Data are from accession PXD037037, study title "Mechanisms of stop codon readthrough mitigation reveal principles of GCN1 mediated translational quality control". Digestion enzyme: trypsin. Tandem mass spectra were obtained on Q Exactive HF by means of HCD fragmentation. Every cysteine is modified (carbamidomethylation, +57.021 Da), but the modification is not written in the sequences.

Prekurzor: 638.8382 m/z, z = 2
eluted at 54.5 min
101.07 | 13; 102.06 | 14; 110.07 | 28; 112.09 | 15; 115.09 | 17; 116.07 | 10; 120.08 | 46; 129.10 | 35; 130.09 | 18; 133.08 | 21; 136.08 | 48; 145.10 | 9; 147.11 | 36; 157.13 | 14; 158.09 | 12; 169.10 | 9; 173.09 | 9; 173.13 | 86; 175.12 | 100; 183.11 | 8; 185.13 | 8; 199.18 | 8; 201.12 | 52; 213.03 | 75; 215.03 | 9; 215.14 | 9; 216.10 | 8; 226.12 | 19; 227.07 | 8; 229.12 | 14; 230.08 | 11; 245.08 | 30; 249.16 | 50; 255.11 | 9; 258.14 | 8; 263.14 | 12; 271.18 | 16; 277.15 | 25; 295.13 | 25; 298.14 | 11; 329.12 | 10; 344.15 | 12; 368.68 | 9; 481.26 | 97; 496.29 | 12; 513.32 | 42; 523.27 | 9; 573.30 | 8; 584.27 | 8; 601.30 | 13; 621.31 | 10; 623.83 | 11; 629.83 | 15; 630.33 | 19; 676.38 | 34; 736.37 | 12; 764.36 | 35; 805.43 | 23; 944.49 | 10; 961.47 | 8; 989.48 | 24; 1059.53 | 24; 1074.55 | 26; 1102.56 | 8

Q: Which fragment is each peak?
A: 175.12 (y1 +R), 513.32 (y4 +PQI), 676.38 (y5 +Y), 805.43 (y6 +E), 481.26 (y7++ +R), 201.12 (b2 +SL), 601.30 (b5 +DRE), 764.36 (b6 +Y), 989.48 (b8 +PQ), 1102.56 (b9 +I), 158.09 (y1-NH3), 271.18 (y2-NH3), 496.29 (y4-NH3), 944.49 (y7-NH3), 1059.53 (y8-NH3), 183.11 (b2-H2O), 298.14 (b3-H2O), 584.27 (b5-NH3), 173.13 (a2), 573.30 (a5), 736.37 (a6), 629.83 (prec-H2O++), 630.33 (prec-NH3++), 226.12 (int. PQ), 229.12 (int. LD), 101.07 (Imm-Q), 102.06 (Imm-E), 112.09 (Imm-R-NH3), 136.08 (Imm-Y)

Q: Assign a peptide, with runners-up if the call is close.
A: SLDREYPQIR, probability 0.99

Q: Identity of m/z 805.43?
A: What appears at m/z 805.43 is y6, namely the last 6 residues (EYPQIR), charge 1+.

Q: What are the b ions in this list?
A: b2, b5, b6, b8 and b9.